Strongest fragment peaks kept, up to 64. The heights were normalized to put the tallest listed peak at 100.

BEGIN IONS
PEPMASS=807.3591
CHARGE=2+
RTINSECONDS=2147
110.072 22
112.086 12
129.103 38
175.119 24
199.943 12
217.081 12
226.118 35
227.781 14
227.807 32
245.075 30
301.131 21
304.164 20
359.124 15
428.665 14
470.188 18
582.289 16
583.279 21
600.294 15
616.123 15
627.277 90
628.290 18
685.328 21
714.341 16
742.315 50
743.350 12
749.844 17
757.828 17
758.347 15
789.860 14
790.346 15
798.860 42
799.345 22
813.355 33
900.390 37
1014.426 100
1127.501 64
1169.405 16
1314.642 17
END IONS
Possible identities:
1. DENKLNSAN(deam)GHEER 0.98
Modifications: deamidation on N9 | Calculated mass: 1612.7077 Da | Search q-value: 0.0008 | Protein match: RNA-binding protein 39 (Rbm39, Q8VH51) | Taxon: Mus musculus | Residues the ladder does not order: G10-E12
Assigned peaks: 110.072 (immonium H) | 112.086 (immonium R-17) | 175.119 (y1) | 217.081 (a2) | 245.075 (b2) | 304.164 (y2) | 359.124 (b3) | 470.188 (b4-17) | 582.289 (b5-18) | 583.279 (b5-17) | 600.294 (b5) | 627.277 (y5) | 685.328 (y12^2+) | 714.341 (b6) | 742.315 (y6) | 749.844 (y13^2+) | 798.860 (precursor-17^2+) | 813.355 (y7) | 900.390 (y8) | 1014.426 (y9) | 1127.501 (y10)

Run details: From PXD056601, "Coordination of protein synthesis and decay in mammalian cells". Sample origin: Mus musculus. The protease here was trypsin. Fragmentation by HCD; spectra measured on Orbitrap Exploris 480.